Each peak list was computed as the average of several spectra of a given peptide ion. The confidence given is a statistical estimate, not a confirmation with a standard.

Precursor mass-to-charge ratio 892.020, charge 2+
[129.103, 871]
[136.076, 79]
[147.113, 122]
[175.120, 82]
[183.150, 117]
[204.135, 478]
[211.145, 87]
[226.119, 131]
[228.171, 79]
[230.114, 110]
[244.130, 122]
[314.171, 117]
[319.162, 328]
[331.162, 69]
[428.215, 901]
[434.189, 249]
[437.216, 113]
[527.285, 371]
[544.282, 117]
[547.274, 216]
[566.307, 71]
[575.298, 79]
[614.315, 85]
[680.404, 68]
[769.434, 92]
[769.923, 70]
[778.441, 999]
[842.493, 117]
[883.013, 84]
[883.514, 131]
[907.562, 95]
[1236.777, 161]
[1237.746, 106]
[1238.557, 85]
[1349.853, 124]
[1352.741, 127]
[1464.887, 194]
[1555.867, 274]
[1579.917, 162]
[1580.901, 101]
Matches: {"VKPITLRDVTIIDDGK": "99%"}
Mods: none
Molecular formula: C79H139N21O25
Organism: Escherichia coli
Order taken from the database: P3-L6, R7-I11
Fragment annotation:
y1 147.11
y2 204.14
y3 319.16
y4 434.19
y5 547.27
y10++ 566.31
y14 1555.87
y14++ 778.44
y15++ 842.49
b2 228.17
b11 1236.78
b12 1349.85
b13 1464.89
b14 1579.92
y1-H2O 129.10
y14-H2O++ 769.43
y14-NH3++ 769.92
b2-NH3 211.15
parent-H2O++ 883.01
parent-NH3++ 883.51
b14 isotope 1580.90

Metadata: Taxon: Escherichia coli. Ions fragmented via HCD.